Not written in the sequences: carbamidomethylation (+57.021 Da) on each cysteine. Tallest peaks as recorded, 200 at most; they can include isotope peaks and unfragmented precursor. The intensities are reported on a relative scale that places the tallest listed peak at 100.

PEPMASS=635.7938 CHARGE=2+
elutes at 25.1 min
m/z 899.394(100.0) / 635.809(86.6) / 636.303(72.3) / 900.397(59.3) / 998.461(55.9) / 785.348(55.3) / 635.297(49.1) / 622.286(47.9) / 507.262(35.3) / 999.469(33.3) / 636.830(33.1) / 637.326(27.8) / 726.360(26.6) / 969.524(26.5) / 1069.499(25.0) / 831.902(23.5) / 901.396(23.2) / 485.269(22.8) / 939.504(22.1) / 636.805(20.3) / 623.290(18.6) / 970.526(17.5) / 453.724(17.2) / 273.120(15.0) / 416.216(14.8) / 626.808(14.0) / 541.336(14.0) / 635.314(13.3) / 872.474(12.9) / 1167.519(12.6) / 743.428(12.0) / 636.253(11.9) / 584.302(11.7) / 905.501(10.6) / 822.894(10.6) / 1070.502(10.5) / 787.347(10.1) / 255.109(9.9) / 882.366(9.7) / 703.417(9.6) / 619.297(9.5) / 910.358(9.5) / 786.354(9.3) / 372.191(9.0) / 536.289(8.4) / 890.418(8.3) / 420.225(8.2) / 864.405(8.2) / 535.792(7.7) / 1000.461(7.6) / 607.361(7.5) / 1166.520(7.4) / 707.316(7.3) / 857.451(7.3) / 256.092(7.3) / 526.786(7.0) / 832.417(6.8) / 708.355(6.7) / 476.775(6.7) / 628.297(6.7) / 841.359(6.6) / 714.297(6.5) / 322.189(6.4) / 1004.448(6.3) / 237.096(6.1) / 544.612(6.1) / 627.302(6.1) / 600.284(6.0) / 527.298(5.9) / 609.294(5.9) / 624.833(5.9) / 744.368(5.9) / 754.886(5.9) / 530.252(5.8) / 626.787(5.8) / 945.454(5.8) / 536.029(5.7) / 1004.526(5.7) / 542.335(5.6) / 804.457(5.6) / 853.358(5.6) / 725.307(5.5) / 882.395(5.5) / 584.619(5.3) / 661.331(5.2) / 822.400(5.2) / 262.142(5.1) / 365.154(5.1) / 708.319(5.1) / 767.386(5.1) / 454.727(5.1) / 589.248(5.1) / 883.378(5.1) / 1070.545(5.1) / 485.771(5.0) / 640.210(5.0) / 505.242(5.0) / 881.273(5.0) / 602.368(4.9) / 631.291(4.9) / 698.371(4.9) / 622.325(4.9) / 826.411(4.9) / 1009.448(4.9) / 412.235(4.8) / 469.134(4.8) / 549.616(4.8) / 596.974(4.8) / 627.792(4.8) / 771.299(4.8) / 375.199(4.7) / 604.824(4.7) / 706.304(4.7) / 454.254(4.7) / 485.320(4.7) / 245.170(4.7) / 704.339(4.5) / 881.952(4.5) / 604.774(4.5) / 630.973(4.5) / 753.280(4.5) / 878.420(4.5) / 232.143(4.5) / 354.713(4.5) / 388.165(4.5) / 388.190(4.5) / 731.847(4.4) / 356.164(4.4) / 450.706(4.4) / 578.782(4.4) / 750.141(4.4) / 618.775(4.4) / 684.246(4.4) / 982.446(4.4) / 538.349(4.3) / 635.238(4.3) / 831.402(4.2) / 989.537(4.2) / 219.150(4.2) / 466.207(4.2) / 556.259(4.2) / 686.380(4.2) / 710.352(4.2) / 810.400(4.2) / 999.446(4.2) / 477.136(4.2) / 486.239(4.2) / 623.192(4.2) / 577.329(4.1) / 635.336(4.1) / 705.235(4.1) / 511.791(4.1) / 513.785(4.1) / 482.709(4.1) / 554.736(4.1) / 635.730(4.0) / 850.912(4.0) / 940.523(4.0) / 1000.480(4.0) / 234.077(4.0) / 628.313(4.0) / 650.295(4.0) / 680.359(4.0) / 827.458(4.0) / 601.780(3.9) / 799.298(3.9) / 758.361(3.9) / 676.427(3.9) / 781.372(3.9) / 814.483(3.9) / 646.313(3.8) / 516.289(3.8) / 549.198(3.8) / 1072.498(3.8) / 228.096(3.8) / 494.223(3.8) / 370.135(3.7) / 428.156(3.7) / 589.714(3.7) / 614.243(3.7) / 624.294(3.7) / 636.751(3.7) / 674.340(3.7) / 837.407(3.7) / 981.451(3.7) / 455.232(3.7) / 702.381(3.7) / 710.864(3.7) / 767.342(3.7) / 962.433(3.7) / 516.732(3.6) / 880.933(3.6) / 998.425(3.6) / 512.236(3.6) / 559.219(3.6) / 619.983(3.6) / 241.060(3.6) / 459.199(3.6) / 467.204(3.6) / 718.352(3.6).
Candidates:
  NSAVNYDSCLK - 0.99
Monoisotopic mass: 1269.5660 Da; Cleavages seen: 7 of 10; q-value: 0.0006; Measured neutral mass: 1269.573 Da; Residues the ladder does not order: N1-S2, C9-K11
Interpreted peaks: 420.23 y3, 507.26 y4, 622.29 y5, 785.35 y6, 899.39 y7, 998.46 y8, 1069.50 y9, 273.12 b3, 372.19 b4, 486.24 b5, 767.34 y6-H2O, 882.37 y7-NH3, 981.45 y8-NH3, 255.11 b3-H2O, 256.09 b3-NH3, 631.29 b6-H2O, 626.79 prec-H2O^2+, 623.29 y5 isotope, 624.29 y5 2nd isotope, 786.35 y6 isotope, 900.40 y7 isotope, 901.40 y7 2nd isotope, 999.47 y8 isotope, 1000.48 y8 2nd isotope, 1070.50 y9 isotope

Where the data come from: Sample species: Adineta vaga. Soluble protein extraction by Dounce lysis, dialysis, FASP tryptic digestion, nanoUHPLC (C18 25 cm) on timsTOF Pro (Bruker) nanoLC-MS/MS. Recorded for this sample: material: whole animal soluble protein extract. The protease here was trypsin. These spectra were measured on timsTOF Pro.